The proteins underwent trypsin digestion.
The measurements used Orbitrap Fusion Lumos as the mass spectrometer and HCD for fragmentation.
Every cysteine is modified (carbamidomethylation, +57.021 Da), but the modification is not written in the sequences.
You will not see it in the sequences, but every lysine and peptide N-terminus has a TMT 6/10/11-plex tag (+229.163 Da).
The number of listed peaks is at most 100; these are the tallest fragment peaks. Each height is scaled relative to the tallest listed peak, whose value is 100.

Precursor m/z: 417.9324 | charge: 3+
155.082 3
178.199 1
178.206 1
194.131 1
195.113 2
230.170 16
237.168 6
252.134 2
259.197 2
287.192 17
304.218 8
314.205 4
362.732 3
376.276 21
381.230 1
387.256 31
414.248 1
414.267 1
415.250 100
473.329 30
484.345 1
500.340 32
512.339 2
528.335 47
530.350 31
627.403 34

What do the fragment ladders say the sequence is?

For precursor m/z 417.9324 and charge 3+: neutral mass 1250.775 Da.

y ladder, starting at 19.018 for water plus a proton, read from the C-terminus:
y1 376.276: +357.258 = K(+229.16)
y2 473.329: +97.053 = P
y3 530.350: +57.021 = G
y4 627.403: +97.053 = P
From the final y ion to the whole peptide (MH+): 624.38 = an open gap

Start at 1.007 (a proton) and follow the b series from the N-terminus:
b1 287.192: +286.185 = G with the terminal +229.16
b2 415.250: +128.058 = Q
b3 528.335: +113.085 = L/I

Given the precursor mass, the b ion at 528.335 and the y ion at 627.403 break bonds that are 97.05 apart: P

The peptide GQLPPGPK is the match, with a theoretical mass of 1250.775 Da. The ladders do not distinguish L from I.

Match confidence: confident
Annotated peaks: 155.082 (internal-PG), 195.113 (internal-PP), 230.170 (whole tag), 237.168 (y2²⁺), 252.134 (internal-PPG), 259.197 (a1), 287.192 (b1), 314.205 (y4²⁺), 362.732 (y5²⁺), 376.276 (y1), 387.256 (a2), 415.250 (b2), 473.329 (y2), 500.340 (a3), 512.339 (y3-H2O), 528.335 (b3), 530.350 (y3), 627.403 (y4)